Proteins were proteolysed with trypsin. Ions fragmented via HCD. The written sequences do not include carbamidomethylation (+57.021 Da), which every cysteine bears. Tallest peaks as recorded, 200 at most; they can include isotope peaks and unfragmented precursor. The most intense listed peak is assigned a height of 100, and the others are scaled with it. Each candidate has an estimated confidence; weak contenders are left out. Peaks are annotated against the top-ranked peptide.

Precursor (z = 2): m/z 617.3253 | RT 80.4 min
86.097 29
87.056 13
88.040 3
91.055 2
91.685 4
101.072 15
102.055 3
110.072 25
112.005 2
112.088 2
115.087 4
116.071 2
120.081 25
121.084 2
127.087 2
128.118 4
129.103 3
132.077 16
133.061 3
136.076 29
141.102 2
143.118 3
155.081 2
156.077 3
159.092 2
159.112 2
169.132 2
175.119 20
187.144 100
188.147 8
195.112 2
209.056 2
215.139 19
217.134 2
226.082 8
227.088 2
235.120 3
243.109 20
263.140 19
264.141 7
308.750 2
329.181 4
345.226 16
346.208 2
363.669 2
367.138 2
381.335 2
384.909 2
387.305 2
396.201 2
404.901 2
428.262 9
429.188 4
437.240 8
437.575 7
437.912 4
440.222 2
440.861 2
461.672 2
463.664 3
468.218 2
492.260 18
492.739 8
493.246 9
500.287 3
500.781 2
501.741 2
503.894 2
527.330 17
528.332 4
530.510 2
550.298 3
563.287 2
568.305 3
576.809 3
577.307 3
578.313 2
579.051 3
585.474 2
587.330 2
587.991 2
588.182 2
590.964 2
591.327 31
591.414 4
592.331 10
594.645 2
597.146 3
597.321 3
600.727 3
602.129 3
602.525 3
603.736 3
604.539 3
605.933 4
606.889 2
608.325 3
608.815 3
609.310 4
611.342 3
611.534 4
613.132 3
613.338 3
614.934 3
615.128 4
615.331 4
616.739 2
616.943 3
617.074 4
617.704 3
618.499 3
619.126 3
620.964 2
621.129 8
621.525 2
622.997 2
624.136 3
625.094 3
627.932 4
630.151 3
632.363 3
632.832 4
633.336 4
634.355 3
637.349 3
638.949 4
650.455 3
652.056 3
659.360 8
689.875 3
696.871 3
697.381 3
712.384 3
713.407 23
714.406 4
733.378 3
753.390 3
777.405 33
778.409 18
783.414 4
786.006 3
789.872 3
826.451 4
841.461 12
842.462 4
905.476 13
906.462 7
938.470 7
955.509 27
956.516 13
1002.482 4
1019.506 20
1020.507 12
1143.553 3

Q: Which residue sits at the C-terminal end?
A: R, arginine.

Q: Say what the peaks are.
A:
175.119 y1+
345.226 y3+
492.260 y4+
591.327 y5+
777.405 y6+
905.476 y7+
1019.506 y8+
215.139 b2+
329.181 b3+
428.262 y4-CH4SO+
527.330 y5-CH4SO+
713.407 y6-CH4SO+
955.509 y8-CH4SO+
1002.482 y8-NH3+
501.741 y8-NH3++
187.144 a2+
608.325 prec-H2O++
608.815 prec-NH3++
429.188 NQW internal
86.097 Imm-L/I
87.056 Imm-N
101.072 Imm-Q
112.088 Imm-R-NH3
159.092 Imm-W
188.147 a2+ 13C
528.332 y5-CH4SO+ 13C
592.331 y5+ 13C
714.406 y6-CH4SO+ 13C
778.409 y6+ 13C
956.516 y8-CH4SO+ 13C
1020.507 y8+ 13C

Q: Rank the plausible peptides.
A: TLNQWVM[Oxidation]GIR
How sure: 99%
Could also be: none

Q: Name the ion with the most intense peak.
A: The ion observed at m/z 187.144 is a2+. It represents the first 2 residues (TL), charge 1+, minus CO.

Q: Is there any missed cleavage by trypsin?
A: The peptide contains none.